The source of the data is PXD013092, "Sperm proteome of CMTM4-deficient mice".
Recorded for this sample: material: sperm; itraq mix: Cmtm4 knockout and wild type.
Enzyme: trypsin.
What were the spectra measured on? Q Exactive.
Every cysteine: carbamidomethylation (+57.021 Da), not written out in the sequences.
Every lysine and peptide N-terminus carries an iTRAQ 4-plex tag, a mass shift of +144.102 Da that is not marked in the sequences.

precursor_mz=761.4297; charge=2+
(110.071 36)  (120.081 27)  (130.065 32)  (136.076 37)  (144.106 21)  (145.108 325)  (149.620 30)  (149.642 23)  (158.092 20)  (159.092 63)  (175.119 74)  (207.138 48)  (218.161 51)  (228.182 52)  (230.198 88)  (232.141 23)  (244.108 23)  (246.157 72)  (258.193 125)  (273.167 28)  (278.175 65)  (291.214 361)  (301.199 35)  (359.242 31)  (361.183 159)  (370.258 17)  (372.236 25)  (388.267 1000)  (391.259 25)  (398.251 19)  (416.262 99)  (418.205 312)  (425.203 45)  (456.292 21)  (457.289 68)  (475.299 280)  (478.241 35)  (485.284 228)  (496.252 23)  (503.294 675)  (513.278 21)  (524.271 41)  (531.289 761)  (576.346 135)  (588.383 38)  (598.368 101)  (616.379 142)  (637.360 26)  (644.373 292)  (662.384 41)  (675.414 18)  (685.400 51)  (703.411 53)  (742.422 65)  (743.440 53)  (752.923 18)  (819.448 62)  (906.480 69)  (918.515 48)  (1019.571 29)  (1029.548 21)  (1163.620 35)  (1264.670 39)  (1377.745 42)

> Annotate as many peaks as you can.
291.214	y1
388.267	y2
475.299	y3
576.346	y4
819.448	y6
906.480	y7
1019.571	y8
1163.620	y10
1264.670	y11
258.193	b1
359.242	b2
416.262	b3
503.294	b4
616.379	b5
703.411	b6
370.258	y2-H2O
457.289	y3-H2O
398.251	b3-H2O
485.284	b4-H2O
598.368	b5-H2O
685.400	b6-H2O
742.422	b7-H2O
1029.548	b9-H2O
230.198	a1
588.383	a5
675.414	a6
752.923	p-NH3(2+)
244.108	internal-GW
159.092	imm(W)
145.108	cleaved tag

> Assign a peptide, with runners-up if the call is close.
#1 LTGSLSGWTSPK, 0.99

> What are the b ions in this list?
b1, b2, b3, b4, b5 and b6.

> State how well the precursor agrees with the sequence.
Theoretical m/z 761.4294; mass error +0.4 ppm.

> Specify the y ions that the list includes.
y1, y2, y3, y4, y6, y7, y8, y10 and y11.